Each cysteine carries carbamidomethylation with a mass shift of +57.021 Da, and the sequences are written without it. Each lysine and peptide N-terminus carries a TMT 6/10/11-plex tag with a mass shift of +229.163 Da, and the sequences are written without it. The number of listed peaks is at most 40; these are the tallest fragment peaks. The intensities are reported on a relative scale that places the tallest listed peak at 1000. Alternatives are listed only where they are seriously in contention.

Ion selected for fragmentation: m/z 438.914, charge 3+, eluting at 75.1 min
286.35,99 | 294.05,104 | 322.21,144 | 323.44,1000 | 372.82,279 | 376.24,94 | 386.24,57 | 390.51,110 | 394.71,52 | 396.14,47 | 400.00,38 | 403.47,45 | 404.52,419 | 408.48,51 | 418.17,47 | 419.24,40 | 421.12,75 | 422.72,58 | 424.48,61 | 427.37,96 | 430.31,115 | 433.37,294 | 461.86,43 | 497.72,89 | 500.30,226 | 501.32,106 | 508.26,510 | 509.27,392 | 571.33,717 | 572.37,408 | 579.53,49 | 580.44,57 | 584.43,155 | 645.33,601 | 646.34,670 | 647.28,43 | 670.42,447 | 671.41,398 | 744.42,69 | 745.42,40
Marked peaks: y2 = 322.21, y3 = 508.26, y4 = 645.33, y4(2+) = 323.44, y5 = 744.42, y5(2+) = 372.82, b2 = 386.24, b3 = 500.30, b4 = 571.33, b4(2+) = 286.35, b5 = 670.42, b6(2+) = 404.52, b7(2+) = 497.72, y5 13C = 745.42
Matches:
  GVNAVHWFR	99%
Monoisotopic mass: 1313.7196 Da
Cleavages seen: 6 of 8
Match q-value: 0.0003
From protein: Cryptochrome-1 (CRY1, Q16526)
Species: Homo sapiens
Neutral mass: 1313.720 Da
Order not fixed by the main ion series: G1-V2, F8-R9

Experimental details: The sample comes from Homo sapiens. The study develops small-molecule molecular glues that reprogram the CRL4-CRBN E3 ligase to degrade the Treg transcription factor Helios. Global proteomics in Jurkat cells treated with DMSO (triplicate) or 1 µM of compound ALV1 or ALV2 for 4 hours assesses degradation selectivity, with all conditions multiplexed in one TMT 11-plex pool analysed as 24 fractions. Sample conditions: run type: fraction series; strain: Jurkat; material: cells; health: T-cell acute lymphoblastic leukemia cell line; time: 4 hours; tmt channels: vehicle (DMSO) x3, ALV1 1 µM, ALV2 1 µM; fraction: 7. Peptides were generated by digestion with trypsin. The instrument in this experiment was Orbitrap Fusion Lumos; ions were fragmented by CID. Expect fragment mass errors of up to 0.5 m/z.